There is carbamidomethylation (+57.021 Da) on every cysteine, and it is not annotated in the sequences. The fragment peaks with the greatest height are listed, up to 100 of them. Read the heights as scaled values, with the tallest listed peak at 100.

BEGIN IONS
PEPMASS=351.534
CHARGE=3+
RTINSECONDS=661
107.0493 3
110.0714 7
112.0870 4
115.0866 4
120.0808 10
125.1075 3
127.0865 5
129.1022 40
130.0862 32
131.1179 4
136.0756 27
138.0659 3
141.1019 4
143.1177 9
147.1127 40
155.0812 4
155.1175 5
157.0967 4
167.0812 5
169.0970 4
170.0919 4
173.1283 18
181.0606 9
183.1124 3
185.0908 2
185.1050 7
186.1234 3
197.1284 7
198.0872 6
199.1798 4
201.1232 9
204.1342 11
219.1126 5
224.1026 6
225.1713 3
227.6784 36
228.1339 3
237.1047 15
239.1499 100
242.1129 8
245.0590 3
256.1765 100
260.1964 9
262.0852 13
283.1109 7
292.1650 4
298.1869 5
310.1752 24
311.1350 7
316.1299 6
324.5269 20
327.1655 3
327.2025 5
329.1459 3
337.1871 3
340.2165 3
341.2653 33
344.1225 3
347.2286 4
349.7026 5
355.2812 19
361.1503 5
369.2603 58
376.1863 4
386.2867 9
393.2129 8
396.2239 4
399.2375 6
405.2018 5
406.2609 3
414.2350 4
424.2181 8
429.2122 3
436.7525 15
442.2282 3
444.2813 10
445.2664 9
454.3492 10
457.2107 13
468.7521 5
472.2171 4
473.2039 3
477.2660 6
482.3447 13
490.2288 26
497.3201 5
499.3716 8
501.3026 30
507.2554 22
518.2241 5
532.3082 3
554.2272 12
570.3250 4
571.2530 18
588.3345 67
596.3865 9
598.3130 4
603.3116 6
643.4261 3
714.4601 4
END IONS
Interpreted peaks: 147.1127 is y1, 310.1752 is y2, 457.2107 is y3, 571.2530 is y4, 477.2660 is y7²⁺, 256.1765 is b2, 369.2603 is b3, 482.3447 is b4, 596.3865 is b5, 129.1022 is y1-H2O, 130.0862 is y1-NH3, 292.1650 is y2-H2O, 393.2129 is y3-CH4SO, 507.2554 is y4-CH4SO, 554.2272 is y4-NH3, 445.2664 is y7-CH4SO²⁺, 468.7521 is y7-NH3²⁺, 239.1499 is b2-NH3, 120.0808 is b2-NH3²⁺, 341.2653 is a3, 454.3492 is a4, 228.1339 is internal IN, 262.0852 is internal NM(ox), 497.3201 is internal RIIN, 112.0870 is immonium R-NH3, 136.0756 is immonium Y
Best candidate: VRIINM(ox)YK
Assignment confidence: 99%
Modified residues: oxidation on M6
Explained intensity: 52%
Bonds covered: 7 of 7
Precursor neutral mass: 1051.580 Da

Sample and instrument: Sample: Homo sapiens. Digestion protease: trypsin. The experiment used HCD for fragmentation.